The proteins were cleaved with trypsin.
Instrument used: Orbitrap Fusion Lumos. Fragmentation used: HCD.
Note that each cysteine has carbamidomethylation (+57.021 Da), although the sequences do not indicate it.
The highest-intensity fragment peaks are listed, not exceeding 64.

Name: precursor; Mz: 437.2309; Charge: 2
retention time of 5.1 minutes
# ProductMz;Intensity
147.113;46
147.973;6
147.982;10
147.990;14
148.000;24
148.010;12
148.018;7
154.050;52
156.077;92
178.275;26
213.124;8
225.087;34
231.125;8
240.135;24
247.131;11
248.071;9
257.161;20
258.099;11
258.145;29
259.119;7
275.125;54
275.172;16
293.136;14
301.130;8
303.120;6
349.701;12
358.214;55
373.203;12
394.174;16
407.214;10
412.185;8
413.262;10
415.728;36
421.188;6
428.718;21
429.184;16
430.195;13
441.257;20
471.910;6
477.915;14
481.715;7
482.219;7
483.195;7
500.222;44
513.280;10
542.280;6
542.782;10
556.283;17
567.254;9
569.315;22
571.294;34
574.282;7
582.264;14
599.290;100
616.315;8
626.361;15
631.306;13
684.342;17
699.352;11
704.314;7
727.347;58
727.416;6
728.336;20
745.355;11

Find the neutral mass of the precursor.
872.447 Da, the result of (m/z minus 1.00728) times 2.

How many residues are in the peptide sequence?
Residue count: 7.

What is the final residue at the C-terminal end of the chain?
Lysine, i.e. K.

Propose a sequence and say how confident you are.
{"[Carbamyl]-DNRAVQK": "strong"}

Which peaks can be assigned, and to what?
147.113: y1, 257.161: y2-H2O, 258.145: y2-NH3, 275.172: y2, 349.701: y6-NH3(2+), 358.214: y6(2+), 428.718: precursor-NH3(2+), 429.184: b3, 441.257: internal NRAV, 483.195: b4-NH3, 500.222: b4, 571.294: a5, 582.264: b5-NH3, 599.290: b5, 699.352: a6, 727.347: b6

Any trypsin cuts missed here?
The chain stayed uncut after R3, which makes 1.

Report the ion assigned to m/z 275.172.
The signal at m/z 275.172 is annotated y2: the last 2 residues (QK), charge 1+.

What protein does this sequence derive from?
Endoplasmic reticulum chaperone BiP (HSPA5, P11021, Homo sapiens), residues 281 to 287; the same sequence is also encoded elsewhere (other genes: 1).

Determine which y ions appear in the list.
y1, y2 and y6.